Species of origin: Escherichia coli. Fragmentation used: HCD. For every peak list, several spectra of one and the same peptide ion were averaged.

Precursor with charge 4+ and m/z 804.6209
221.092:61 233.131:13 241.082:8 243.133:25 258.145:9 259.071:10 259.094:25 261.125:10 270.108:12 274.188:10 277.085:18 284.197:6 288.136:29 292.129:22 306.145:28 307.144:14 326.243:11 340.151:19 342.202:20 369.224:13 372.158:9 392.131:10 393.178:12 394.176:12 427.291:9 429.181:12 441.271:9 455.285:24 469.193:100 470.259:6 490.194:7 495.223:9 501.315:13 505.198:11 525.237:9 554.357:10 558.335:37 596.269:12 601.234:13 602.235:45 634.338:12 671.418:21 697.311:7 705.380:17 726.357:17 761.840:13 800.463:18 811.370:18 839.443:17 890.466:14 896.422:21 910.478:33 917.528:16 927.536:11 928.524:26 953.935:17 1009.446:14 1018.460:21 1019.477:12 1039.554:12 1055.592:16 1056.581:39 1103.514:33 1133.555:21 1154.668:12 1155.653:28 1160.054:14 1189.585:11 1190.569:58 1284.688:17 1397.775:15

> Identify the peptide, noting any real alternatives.
GYATDIEM(ox)IGIEDGIVEFHRNNETTSC(cam)K
ID confidence: 99%
Alternative assignments: none

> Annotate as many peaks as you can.
m/z 221.092: b2
m/z 284.197: internal IGI
m/z 292.129: b3
m/z 307.144: y2
m/z 342.202: internal IVE
m/z 393.178: b4
m/z 394.176: y3
m/z 490.194: b5-H2O
m/z 495.223: y4
m/z 505.198: internal DIEM(ox)
m/z 596.269: y5
m/z 697.311: y11²⁺
m/z 761.840: y12²⁺
m/z 811.370: y13²⁺
m/z 896.422: y15²⁺
m/z 953.935: y16²⁺
m/z 1009.446: y17-H2O²⁺
m/z 1018.460: y17²⁺
m/z 1103.514: y19²⁺
m/z 1160.054: y20²⁺

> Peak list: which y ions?
y2, y3, y4, y5, y11, y12, y13, y15, y16, y17, y19 and y20.

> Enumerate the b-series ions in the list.
b2, b3 and b4.

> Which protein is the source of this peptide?
Metal-binding protein ZinT (zinT, P76344), residues 100 to 127.

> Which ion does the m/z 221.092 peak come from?
The ion b2 accounts for m/z 221.092: the first 2 residues (GY), charge 1+.